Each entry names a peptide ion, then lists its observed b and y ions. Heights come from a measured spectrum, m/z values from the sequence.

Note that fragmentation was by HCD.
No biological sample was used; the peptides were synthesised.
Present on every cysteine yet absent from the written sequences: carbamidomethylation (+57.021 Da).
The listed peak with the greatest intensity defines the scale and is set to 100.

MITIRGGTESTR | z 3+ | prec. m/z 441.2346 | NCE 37
175.119 30 y1+
245.132 5 b2+
276.167 3 y2+
363.199 15 y3+
432.220 7 y8++
480.253 3 b9++
488.762 14 y9++
492.241 2 y4+
539.286 100 y10++
593.289 2 y5+
595.828 37 y11++
650.310 5 y6+
707.332 35 y7+
959.498 4 b9+

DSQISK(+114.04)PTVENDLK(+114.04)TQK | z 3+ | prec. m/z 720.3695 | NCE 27
147.113 9 y1+
203.066 18 b2+
275.171 5 y2+
331.125 67 b3+
366.224 3 y5++
376.219 28 y3+
423.738 2 y6++
444.209 28 b4+
480.759 7 y7++
486.243 2 b8++
531.241 9 b5+
545.280 8 y8++
594.815 5 y9++
618.357 26 y4+
645.338 3 y10++
693.865 99 y11++
731.441 23 y5+
771.376 1 b13++
773.379 12 b6+
814.934 53 y12++
846.468 21 y6+
858.450 100 y13++
870.432 3 b7+
914.992 59 y14++
960.511 37 y7+
971.479 7 b8+
979.021 5 y15++
1070.548 5 b9+
1089.553 41 y8+
1188.622 10 y9+
1199.590 3 b10+
1289.670 5 y10+
1386.722 79 y11+

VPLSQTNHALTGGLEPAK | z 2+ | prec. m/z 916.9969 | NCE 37
147.113 31 y1+
197.128 19 b2+
218.150 28 y2+
315.203 100 y3+
444.245 5 y4+
474.749 6 b9++
525.303 6 b5+
638.836 8 b13++
671.372 6 y7+
772.420 10 y8+
867.463 9 y17++
877.453 8 b8+
885.504 7 y9+
948.490 14 b9+
956.541 11 y10+
1061.574 8 b10+
1093.600 11 y11+
1308.691 7 y13+
1389.749 6 b14+
1518.791 5 b15+

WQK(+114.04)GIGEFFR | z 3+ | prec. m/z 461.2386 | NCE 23
175.119 6 y1+
235.132 4 y3++
299.653 2 y4++
307.656 3 b4++
315.145 12 b2+
322.187 15 y2+
328.164 11 y5++
364.198 10 b5++
384.706 3 y6++
392.709 2 b6++
457.230 3 b7++
469.256 53 y3+
534.285 26 y8++
557.283 3 b3+
598.298 25 y4+
614.305 8 b4+
655.320 100 y5+
727.389 12 b5+
768.404 4 y6+
784.410 3 b6+
825.425 5 y7+
913.453 2 b7+

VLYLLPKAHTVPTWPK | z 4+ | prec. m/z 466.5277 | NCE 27
147.113 19 y1+
213.160 43 b2+
244.166 33 y2+
314.676 29 y5++
376.223 7 b3+
379.566 4 b10+++
414.273 6 b7++
421.240 4 y11+++
430.245 7 y3+
458.935 4 y12+++
489.307 9 b4+
496.629 5 y13+++
518.321 7 b9++
518.782 3 y9++
550.984 66 y14+++
568.845 7 b10++
582.830 5 y10++
588.678 37 y15+++
618.379 4 b11++
628.345 100 y5+
631.356 78 y11++
687.898 71 y12++
727.414 5 y6+
744.440 63 y13++
825.972 12 y14++
828.461 4 y7+
1036.557 3 y9+

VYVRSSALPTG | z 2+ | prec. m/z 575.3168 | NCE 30
177.087 5 y2+
263.139 2 b2+
274.140 68 y3+
387.224 2 y4+
438.751 1 b8++
487.277 3 b9++
518.309 1 b4+
763.410 14 b7+
876.494 100 b8+
887.495 3 y9+

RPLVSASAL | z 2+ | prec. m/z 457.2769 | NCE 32
132.102 88 y1+
203.139 38 y2+
254.161 4 b2+
277.176 4 b5++
290.171 2 y3+
312.695 2 b6++
356.211 5 b7++
367.245 10 b3+
466.314 43 b4+
553.346 29 b5+
624.383 49 b6+
711.415 100 b7+
782.452 93 b8+

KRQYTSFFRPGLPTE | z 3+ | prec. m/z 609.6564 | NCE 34
148.060 42 y1+
249.108 15 y2+
285.203 2 b2+
339.190 1 b5++
346.161 27 y3+
382.706 1 b6++
456.240 1 b7++
607.825 13 b9++
613.319 2 y6+
677.373 3 b5+
684.862 22 b11++
741.404 100 b12++
764.405 1 b6+
769.420 2 y7+
840.454 9 b14++
916.489 3 y8+
1063.557 1 y9+
1150.589 1 y10+

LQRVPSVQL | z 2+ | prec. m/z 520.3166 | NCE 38
132.102 25 y1+
242.150 88 b2+
249.163 4 b4++
260.160 12 y2+
297.690 7 b5++
341.206 18 b6++
359.229 3 y3+
390.740 2 b7++
398.251 52 b3+
497.319 35 b4+
543.314 3 y5+
594.372 3 b5+
681.404 100 b6+
780.473 62 b7+
798.483 12 y7+
908.531 14 b8+
926.542 5 y8+

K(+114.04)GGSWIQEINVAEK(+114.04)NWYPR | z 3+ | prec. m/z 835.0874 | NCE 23
175.119 15 y1+
272.172 100 y2+
300.167 15 b2+
435.235 72 y3+
436.225 12 b7++
444.220 10 b4+
489.251 12 y6++
500.746 32 b8++
553.773 8 y7++
589.291 33 y8++
614.309 39 b10++
621.314 19 y4+
630.299 21 b5+
638.825 16 y9++
663.844 48 b11++
695.847 21 y10++
699.362 11 b12++
735.357 44 y5+
743.383 41 b6+
752.389 13 y11++
816.910 13 y12++
871.442 22 b7+
880.939 21 y13++
884.952 20 b14++
937.481 18 y14++
941.974 15 b15++
977.495 32 y6+
1000.485 33 b8+
1030.521 22 y15++
1035.014 36 b16++
1102.548 22 y17++
1106.538 43 y7+
1113.569 44 b9+
1116.545 66 b17++
1177.575 66 y8+
1227.612 14 b10+
1276.643 17 y9+
1326.680 22 b11+
1390.686 26 y10+
1397.717 10 b12+